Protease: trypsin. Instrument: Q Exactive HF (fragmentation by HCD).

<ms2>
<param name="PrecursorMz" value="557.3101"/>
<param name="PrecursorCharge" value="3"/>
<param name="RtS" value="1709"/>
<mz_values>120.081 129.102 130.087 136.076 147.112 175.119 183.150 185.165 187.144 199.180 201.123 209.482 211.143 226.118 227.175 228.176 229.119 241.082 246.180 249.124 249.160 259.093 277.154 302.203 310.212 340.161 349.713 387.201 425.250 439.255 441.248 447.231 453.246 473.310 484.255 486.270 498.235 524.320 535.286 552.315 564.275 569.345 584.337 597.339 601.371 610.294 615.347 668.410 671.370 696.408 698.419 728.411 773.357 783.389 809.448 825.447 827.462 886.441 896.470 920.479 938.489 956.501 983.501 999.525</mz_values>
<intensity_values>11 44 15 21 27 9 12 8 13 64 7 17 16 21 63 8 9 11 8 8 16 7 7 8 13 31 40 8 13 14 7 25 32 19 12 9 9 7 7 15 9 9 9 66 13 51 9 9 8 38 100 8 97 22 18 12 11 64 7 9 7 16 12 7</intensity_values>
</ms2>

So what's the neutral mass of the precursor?
First m/z − 1.00728, then × 3: 1668.908 Da.

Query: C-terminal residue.
Lysine (K)

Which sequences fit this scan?
* EFKPLVEEPQNLVK, 0.99

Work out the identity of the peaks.
147.11 [y1], 246.18 [y2], 473.31 [y4], 601.37 [y5], 698.42 [y6], 349.71 [y6++], 827.46 [y7], 956.50 [y8], 615.35 [b5], 535.29 [b9++], 129.10 [y1-H2O], 130.09 [y1-NH3], 584.34 [y5-NH3], 809.45 [y7-H2O], 938.49 [y8-H2O], 387.20 [b3-H2O], 484.26 [b4-H2O], 597.34 [b5-H2O], 696.41 [b6-H2O], 825.45 [b7-H2O], 249.12 [a2], 310.21 [int PLV], 340.16 [int PQN], 439.26 [int PLVE], 453.25 [int PQNL], 552.32 [int PQNLV], 120.08 [imm F]

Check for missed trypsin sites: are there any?
No missed cleavages.

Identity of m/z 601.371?
m/z 601.371 is y5: the last 5 residues (QNLVK), charge 1+.

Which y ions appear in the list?
y1, y2, y4, y5, y6, y7 and y8.